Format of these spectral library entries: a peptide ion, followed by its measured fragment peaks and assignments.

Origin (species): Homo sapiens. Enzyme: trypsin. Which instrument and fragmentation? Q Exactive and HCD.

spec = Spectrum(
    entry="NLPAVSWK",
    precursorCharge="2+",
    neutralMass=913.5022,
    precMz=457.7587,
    data=[(101.072,6),(102.055,9),(104.053,5),(110.071,4),(120.081,18),(126.055,4),(129.102,12,"y1-H2O"),(130.086,3,"y1-NH3"),(136.076,11),(141.102,12,"int. PA-CO"),(147.113,11,"y1"),(155.118,19),(158.093,4),(159.092,5,"imm(W)"),(160.043,5),(169.097,14,"int. PA"),(171.077,4),(173.092,3),(175.119,15),(178.053,6),(183.113,22),(187.108,4,"int. VS"),(188.150,8),(197.129,7),(200.140,100,"a2"),(201.123,5),(210.025,6),(213.087,4),(215.114,4),(219.586,24),(225.123,5),(228.135,12,"b2"),(243.134,6),(253.118,7),(258.145,3,"int. AVS"),(266.150,4),(268.166,10,"int. PAV"),(271.128,16),(274.118,4,"int. SW"),(288.155,4),(299.183,7),(302.478,5),(303.177,6),(333.191,11,"y2"),(337.187,6),(342.177,4),(344.195,28,"y6^2"),(355.198,10,"int. PAVS"),(367.174,4),(404.225,21),(417.197,4),(418.241,4),(420.224,23,"y3"),(424.198,5),(513.283,8),(517.309,26),(519.293,13,"y4"),(523.265,5),(541.279,4,"int. PAVSW"),(590.330,20,"y5"),(628.343,5),(645.368,12),(687.383,67,"y6"),(754.973,4)]
)
Reliability: 0.99

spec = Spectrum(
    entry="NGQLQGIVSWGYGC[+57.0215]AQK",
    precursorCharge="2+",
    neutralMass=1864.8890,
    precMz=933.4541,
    data=[(101.071,42,"imm(Q)"),(129.066,4),(129.102,4,"y1-H2O"),(130.087,4,"y1-NH3"),(147.113,7,"y1"),(172.072,14,"b2"),(186.087,12,"int. GQ"),(189.098,11),(214.155,4,"int. QL-CO"),(218.060,3,"int. GC[+57.0215]"),(219.897,6),(242.150,14,"int. QL"),(254.150,4),(257.161,7,"y2-H2O"),(258.145,7,"y2-NH3"),(265.093,5),(266.077,15),(275.171,7,"y2"),(282.120,10,"b3-H2O"),(283.104,38,"b3-NH3"),(299.171,15,"int. GQL"),(300.130,100,"b3"),(346.209,12,"y3"),(351.166,8),(353.182,4),(368.193,10),(379.162,3),(384.261,3),(395.205,5,"b4-H2O"),(396.187,12,"b4-NH3"),(410.204,5),(412.257,4,"int. LQGI"),(413.214,29,"b4"),(437.214,4),(453.209,5),(462.199,4),(481.276,4),(506.238,12,"y4"),(509.183,3),(519.219,4),(524.246,9,"b5-NH3"),(541.275,5,"b5"),(563.261,42,"y5"),(564.246,8),(581.268,15,"b6-NH3"),(598.296,8,"b6"),(637.239,4),(677.326,4),(693.370,4,"b7-H2O"),(694.352,10,"b7-NH3"),(711.383,6,"b7"),(726.324,17,"y6"),(783.346,68,"y7"),(952.405,3,"y8-NH3"),(969.425,36,"y8"),(1056.457,82,"y9"),(1137.520,4,"y10-H2O"),(1155.525,67,"y10"),(1268.609,11,"y11"),(1325.631,53,"y12"),(1435.679,3,"y13-H2O"),(1436.665,20,"y13-NH3"),(1453.690,14,"y13"),(1566.771,8,"y14")]
)
Reliability: 0.99